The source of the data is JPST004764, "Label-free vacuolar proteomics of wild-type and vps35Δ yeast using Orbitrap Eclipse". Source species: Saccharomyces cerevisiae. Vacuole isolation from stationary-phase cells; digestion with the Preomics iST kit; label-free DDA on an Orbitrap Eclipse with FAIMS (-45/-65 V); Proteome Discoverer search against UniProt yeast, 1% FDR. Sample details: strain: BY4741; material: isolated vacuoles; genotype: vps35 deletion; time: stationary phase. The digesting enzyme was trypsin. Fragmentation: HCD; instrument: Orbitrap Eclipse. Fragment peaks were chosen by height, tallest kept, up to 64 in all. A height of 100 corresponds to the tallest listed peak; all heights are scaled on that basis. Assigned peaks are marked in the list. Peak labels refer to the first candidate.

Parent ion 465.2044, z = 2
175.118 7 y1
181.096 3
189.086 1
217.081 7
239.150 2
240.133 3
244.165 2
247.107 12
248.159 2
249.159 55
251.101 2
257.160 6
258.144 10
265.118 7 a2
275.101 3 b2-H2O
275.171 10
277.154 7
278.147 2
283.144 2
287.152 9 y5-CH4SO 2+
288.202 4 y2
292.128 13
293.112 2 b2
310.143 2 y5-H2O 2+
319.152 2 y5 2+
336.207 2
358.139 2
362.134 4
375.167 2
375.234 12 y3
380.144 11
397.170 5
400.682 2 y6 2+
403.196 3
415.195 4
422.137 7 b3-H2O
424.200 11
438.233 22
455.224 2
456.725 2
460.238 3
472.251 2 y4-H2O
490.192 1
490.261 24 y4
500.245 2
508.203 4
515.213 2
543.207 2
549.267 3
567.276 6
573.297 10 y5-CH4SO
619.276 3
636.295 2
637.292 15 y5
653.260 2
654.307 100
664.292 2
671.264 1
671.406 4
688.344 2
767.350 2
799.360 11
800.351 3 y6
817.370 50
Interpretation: EYM[Oxidation]DSIR [0.99]
Modified residues: oxidation on M3
Elemental formula: C38H60N10O15S
Monoisotopic mass: 928.3960 Da
Mass error: -1.9 ppm
Matched intensity: 21%
Cleavages seen: 6 of 6
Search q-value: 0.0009
From protein: Vacuolar protein sorting-associated protein 45 (VPS45, P38932)
Position in protein: 568-574
Observed mass: 928.394 Da